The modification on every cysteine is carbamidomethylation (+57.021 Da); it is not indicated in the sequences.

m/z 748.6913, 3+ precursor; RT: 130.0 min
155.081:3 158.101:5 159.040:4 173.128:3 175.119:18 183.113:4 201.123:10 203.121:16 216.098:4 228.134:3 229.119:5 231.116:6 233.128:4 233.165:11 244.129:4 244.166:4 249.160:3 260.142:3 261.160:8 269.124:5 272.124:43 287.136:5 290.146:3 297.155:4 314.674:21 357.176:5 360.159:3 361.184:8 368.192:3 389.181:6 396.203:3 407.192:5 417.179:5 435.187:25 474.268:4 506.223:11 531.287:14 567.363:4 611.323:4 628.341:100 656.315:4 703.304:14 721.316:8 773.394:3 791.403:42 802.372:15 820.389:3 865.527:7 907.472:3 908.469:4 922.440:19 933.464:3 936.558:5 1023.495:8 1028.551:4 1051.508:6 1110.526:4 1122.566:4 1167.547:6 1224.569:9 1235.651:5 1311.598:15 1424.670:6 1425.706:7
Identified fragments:
* 175.119 = y1 +R
* 290.146 = y2 +D
* 361.184 = y3 +A
* 474.268 = y4 +I
* 531.287 = y5 +G
* 628.341 = y6 +P
* 314.674 = y6++
* 791.403 = y7 +Y
* 396.203 = y7++
* 922.440 = y8 +M
* 1023.495 = y9 +T
* 1110.526 = y10 +S
* 1167.547 = y11 +G
* 1224.569 = y12 +G
* 1311.598 = y13 +S
* 1424.670 = y14 +L
* 159.040 = b1 +(+43.01)-D
* 272.124 = b2 +L
* 435.187 = b3 +Y
* 506.223 = b4 +A
* 721.316 = b6 +NT
* 820.389 = b7 +V
* 933.464 = b8 +L
* 773.394 = y7-H2O
* 417.179 = b3-H2O
* 703.304 = b6-H2O
* 802.372 = b7-H2O
* 244.129 = a2
* 407.192 = a3
* 155.081 = internal PG
* 173.128 = internal TV-CO
* 183.113 = internal TV-H2O
* 201.123 = internal TV
* 216.098 = internal NT
* 269.124 = internal ANT-H2O
* 287.136 = internal ANT
* 357.176 = internal GIAD
Candidate: (+43.01)-DLYANTVLSGGSTMYPGIADR
Certainty: 85%
PTMs: carbamylation on the N-terminus | Calculated monoisotopic mass: 2243.0528 Da | Backbone bonds with an ion: 19 of 20 | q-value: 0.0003

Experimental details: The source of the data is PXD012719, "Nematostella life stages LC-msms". Species sampled: Nematostella vectensis. Digestion protease: trypsin. Note that the data were acquired on Q Exactive with HCD fragmentation.